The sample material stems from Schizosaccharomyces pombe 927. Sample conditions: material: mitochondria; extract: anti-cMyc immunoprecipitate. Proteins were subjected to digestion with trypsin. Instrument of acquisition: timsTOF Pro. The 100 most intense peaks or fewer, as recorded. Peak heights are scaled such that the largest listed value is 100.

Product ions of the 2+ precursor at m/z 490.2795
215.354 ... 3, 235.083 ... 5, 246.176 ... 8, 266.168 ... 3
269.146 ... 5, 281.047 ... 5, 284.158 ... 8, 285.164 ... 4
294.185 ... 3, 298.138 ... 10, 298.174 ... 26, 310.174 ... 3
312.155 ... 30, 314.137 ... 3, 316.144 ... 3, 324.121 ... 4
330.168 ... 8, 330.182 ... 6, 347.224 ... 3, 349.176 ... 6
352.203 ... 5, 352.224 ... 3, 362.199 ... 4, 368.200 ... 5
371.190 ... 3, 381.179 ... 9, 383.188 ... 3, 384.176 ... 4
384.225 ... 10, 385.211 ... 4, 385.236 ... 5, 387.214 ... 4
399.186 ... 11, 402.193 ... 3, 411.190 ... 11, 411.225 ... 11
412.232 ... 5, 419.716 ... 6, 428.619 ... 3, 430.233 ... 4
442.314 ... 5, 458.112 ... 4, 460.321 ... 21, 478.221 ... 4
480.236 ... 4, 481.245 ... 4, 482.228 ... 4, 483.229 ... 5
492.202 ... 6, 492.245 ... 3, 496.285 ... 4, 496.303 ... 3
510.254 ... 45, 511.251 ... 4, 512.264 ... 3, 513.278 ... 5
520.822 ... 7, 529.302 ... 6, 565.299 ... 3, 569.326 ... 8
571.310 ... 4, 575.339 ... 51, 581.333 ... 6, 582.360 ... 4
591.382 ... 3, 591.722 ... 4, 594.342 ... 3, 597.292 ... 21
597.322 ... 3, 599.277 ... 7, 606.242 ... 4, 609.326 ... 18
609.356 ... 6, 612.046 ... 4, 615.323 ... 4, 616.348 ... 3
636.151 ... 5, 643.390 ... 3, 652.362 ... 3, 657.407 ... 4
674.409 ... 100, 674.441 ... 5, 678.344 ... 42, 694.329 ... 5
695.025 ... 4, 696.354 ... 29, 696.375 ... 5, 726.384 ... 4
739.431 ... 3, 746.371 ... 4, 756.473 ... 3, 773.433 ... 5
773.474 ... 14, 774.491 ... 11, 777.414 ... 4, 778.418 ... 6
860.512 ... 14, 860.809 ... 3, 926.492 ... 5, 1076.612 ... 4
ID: IAVSPEHVK
Certainty: highly likely
Modified residues: none
Formula: C44H74N12O13
Calculated monoisotopic mass: 978.5498 Da
Explained intensity: 10%
Backbone bonds with an ion: 3 of 8
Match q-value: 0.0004
From protein: RNA cytidine acetyltransferase (nat10, P87115)
Residues: 626-634
Observed mass: 978.544 Da
Stretches of unproven order: I1-V3, P5-E6, H7-K9
Fragment ions: y6-18 = 678.344; y5 = 609.326; a6 = 569.326; y7-17 = 778.418; y6 = 696.375; y7-18 = 777.414; b6 = 597.322